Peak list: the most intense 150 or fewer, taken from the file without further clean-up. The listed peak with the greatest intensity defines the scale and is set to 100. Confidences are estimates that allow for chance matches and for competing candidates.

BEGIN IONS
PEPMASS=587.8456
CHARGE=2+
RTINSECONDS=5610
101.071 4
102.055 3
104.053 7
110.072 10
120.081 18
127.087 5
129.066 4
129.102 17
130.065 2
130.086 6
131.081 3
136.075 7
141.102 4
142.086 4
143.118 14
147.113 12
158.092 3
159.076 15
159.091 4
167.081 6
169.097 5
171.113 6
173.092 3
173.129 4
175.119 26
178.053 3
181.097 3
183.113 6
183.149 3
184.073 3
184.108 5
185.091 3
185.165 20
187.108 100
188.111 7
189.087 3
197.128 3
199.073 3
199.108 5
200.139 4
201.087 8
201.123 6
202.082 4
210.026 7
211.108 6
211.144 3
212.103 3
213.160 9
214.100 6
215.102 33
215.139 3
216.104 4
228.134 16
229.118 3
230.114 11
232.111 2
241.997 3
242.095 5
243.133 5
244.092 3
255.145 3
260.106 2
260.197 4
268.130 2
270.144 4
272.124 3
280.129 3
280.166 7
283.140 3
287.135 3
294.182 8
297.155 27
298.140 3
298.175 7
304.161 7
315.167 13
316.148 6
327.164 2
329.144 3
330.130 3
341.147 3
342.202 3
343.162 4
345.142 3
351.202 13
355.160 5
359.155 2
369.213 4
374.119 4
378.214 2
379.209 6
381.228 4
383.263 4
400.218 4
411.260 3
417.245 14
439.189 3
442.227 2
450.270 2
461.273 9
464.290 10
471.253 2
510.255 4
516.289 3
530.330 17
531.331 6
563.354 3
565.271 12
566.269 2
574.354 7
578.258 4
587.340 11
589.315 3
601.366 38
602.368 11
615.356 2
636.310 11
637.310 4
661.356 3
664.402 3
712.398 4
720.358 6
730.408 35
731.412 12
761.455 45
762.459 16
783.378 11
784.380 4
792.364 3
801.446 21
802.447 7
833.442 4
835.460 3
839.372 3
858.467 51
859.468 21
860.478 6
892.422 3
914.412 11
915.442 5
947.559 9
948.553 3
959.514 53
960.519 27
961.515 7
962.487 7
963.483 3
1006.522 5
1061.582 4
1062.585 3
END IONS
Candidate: INSVPTVIGFK
Posterior probability: 0.99
Other possibilities: none
Precursor error: +0.8 ppm
Matched intensity: 20%
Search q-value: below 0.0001
Precursor neutral mass: 1173.677 Da
Labelled peaks:
| m/z | ion |
|---|---|
| 120.081 | immonium F |
| 129.102 | y1-H2O |
| 130.086 | y1-NH3 |
| 147.113 | y1 |
| 200.139 | a2 |
| 211.108 | b2-NH3 |
| 228.134 | b2 |
| 280.166 | internal VPT-H2O |
| 294.182 | y2 |
| 297.155 | b3-H2O |
| 298.140 | b3-NH3 |
| 298.175 | internal VPT |
| 315.167 | b3 |
| 351.202 | y3 |
| 381.228 | y7++ |
| 411.260 | internal PTVI |
| 464.290 | y4 |
| 563.354 | y5 |
| 664.402 | y6 |
| 761.455 | y7 |
| 762.459 | y7 13C |
| 947.559 | y9 |
Probable co-eluting peptide: DVTGAEALLER, 2+, precursor 587.31. Ions: y1 175.119, b2 215.102, y2 304.161, b3 316.148, y3 417.245, y4 530.330, y5 601.366, y6 730.408, y7 801.446, y8 858.467, y9 959.514

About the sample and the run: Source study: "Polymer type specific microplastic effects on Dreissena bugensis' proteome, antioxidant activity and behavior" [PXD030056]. Species sampled: Dreissena rostriformis bugensis. Experimental condition: material: digestive gland. The peptides come from proteins digested with trypsin. The spectra were recorded on Q Exactive HF-X.